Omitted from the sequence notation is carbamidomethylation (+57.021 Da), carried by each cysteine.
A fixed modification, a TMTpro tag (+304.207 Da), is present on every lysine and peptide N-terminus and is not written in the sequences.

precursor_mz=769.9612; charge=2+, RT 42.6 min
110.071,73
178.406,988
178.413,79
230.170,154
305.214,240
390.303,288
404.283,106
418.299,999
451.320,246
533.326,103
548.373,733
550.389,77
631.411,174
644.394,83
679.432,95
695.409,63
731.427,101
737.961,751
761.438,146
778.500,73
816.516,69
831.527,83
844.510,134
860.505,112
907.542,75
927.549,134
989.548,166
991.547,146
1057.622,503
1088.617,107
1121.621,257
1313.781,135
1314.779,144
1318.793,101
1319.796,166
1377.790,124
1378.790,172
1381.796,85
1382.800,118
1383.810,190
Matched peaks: y1 = 451.320, y2 = 548.373, y3 = 695.409, y7 = 1121.621, b1 = 418.299, b3 = 644.394, b4 = 731.427, b5 = 844.510, b6 = 991.547, y3-CH4SO = 631.411, y5-CH4SO = 831.527, y7-CH4SO = 1057.622, b6-CH4SO = 927.549, a1 = 390.303, a5 = 816.516, p-CH4SO++ = 737.961, whole tag = 305.214
Peptide: LPESLM[Oxidation]PK [99%]
Modifications: oxidation on M6; Molecular formula: C57[13C]14H121N11[15N]4O19S; Calculated mass: 1537.9035 Da; Bonds covered: 6 of 7; Protein's organism: Homo sapiens

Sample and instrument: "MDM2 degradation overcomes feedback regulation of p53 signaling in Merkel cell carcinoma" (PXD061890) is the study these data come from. Sample source (organism): Homo sapiens. The sample was digested using trypsin. Fragment spectra were generated by HCD and measured on Orbitrap Fusion Lumos.